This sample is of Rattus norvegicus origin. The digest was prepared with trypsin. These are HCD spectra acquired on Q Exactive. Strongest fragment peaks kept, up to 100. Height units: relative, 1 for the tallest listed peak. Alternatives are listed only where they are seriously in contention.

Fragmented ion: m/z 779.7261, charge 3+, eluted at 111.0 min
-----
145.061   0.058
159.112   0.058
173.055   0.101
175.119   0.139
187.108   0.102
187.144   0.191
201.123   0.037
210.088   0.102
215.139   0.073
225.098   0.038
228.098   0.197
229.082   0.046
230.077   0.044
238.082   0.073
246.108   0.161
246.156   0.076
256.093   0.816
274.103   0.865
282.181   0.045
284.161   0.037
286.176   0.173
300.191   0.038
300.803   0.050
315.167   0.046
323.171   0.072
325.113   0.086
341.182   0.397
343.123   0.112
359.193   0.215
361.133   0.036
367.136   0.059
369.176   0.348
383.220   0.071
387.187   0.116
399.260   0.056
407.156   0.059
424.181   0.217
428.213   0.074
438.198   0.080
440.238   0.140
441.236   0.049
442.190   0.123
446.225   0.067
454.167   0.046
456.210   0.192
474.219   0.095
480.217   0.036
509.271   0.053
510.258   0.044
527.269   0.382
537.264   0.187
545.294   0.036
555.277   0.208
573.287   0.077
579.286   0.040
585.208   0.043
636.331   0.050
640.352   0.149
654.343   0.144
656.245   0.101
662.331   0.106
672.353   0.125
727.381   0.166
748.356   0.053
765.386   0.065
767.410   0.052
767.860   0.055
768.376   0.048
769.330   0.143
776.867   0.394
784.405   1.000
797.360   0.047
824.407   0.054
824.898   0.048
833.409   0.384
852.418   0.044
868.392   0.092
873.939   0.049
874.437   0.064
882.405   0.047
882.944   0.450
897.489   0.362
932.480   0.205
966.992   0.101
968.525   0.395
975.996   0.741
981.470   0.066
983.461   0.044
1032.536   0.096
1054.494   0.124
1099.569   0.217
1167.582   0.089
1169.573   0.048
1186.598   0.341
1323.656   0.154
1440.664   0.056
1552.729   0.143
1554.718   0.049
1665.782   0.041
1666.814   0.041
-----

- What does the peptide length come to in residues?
  Peptide length = 24 residues.

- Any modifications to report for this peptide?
  Yes, it has deamidation on N1.

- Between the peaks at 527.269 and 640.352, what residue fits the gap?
  The two peaks differ by 113.083; this matches leucine or isoleucine (L/I), residue mass 113.084.

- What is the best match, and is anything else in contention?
  N[+0.9840]GTISVVLGGDHSMAIGSISGHAR, 99%

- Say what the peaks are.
  145.061: a2, 159.112: internal-SV-CO, 173.055: b2, 175.119: y1, 187.108: internal-SV, 187.144: internal-TI-CO, 201.123: internal-IS, 215.139: internal-TI, 225.098: internal-HS, 230.077: internal-GGD, 246.108: a3, 246.156: y2, 256.093: b3-H2O, 274.103: b3, 282.181: internal-ISV-H2O, 286.176: internal-SVV, 300.191: internal-ISV, 359.193: a4, 367.136: internal-GGDH, 369.176: b4-H2O, 387.187: b4, 399.260: internal-ISVV, 440.238: y4, 446.225: a5, 456.210: b5-H2O, 474.219: b5, 527.269: y5, 545.294: a6, 555.277: b6-H2O, 573.287: b6, 640.352: y6, 654.343: b7-H2O, 662.331: y13^2, 672.353: b7, 727.381: y7, 748.356: y15^2, 767.860: y16-H2O^2, 768.376: b16-H2O^2, 776.867: y16^2, 784.405: y8, 824.407: y17-H2O^2, 824.898: y17-NH3^2, 833.409: y17^2, 873.939: y18-H2O^2, 874.437: y18-NH3^2, 882.944: y18^2, 897.489: y9, 932.480: y19^2, 966.992: y20-H2O^2, 968.525: y10, 975.996: y20^2, 1032.536: y21^2, 1099.569: y11, 1169.573: y12-NH3, 1186.598: y12, 1323.656: y13, 1440.664: b15, 1552.729: y16

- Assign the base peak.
  Assignment for m/z 784.405: y8, i.e. the last 8 residues (GSISGHAR), charge 1+.

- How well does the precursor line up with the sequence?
  m/z calculated: 779.7254. Resulting error: +0.9 ppm.

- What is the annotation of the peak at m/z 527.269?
  m/z 527.269 = y5; the last 5 residues (SGHAR), charge 1+.